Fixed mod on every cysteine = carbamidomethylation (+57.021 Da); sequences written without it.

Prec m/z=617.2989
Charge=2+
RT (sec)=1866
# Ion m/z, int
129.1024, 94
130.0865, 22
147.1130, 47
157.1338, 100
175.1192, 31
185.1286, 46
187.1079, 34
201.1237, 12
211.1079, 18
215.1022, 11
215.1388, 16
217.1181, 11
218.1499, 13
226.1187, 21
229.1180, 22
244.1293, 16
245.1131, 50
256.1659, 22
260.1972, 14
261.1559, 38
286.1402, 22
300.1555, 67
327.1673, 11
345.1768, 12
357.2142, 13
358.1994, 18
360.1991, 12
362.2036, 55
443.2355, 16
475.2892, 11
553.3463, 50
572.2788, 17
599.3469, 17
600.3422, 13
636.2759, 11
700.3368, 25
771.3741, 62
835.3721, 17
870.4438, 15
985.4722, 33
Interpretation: AIDVAQEM[+15.9949]AGGR
Certainty: 99%
Modifications: oxidation on M8; Formula: C49H84N16O19S; Precursor mass error: +1.1 ppm; Explained intensity: 42%; Bond coverage: 6 of 11; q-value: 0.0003; Neutral mass: 1232.583 Da; Order not fixed by the main ion series: A1-I2, A5-Q6, E7-M8, A9-G11
Identified fragments: 157.1338 a2, 175.1192 y1, 185.1286 b2, 286.1402 internal-DVA, 300.1555 b3, 360.1991 y4, 443.2355 y5-CH4SO, 572.2788 y6-CH4SO, 636.2759 y6, 700.3368 y7-CH4SO, 771.3741 y8-CH4SO, 835.3721 y8, 870.4438 y9-CH4SO, 985.4722 y10-CH4SO

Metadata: The sample was prepared from Treponema denticola ATCC 35405. Digestion enzyme: trypsin. Instrument and fragmentation method: Q Exactive, HCD.